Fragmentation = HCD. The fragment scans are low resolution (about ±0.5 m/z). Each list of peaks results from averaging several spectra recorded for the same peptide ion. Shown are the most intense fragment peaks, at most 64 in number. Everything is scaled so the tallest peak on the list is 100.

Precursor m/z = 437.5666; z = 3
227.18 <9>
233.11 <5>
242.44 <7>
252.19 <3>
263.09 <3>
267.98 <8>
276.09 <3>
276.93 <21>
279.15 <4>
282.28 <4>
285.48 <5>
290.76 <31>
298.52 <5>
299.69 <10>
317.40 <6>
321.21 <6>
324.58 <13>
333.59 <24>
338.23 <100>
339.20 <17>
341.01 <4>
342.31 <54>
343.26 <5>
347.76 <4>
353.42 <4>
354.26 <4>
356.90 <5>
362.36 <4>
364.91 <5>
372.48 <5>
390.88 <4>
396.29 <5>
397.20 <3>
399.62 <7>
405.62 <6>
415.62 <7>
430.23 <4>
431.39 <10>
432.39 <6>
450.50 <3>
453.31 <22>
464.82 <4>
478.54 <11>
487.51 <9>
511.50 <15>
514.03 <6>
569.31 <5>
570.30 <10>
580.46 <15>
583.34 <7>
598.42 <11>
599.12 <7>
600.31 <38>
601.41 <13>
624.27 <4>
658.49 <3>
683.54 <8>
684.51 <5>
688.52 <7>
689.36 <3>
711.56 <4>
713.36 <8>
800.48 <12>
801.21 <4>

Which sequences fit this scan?
RKPESIFDYR [0.99]

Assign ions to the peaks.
[(227.18, "y3++"), (290.76, "b5-H2O++"), (299.69, "b5++"), (321.21, "y2-NH3"), (338.23, "y2"), (453.31, "y3"), (478.54, "b8-H2O++"), (487.51, "b8++"), (511.50, "b4"), (583.34, "y4-NH3"), (598.42, "b5"), (600.31, "y4"), (601.41, "y4 iso1"), (711.56, "b6"), (713.36, "y5"), (800.48, "y6")]

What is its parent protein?
Thymidylate synthase (thyA, P0A884), residues 234 to 243.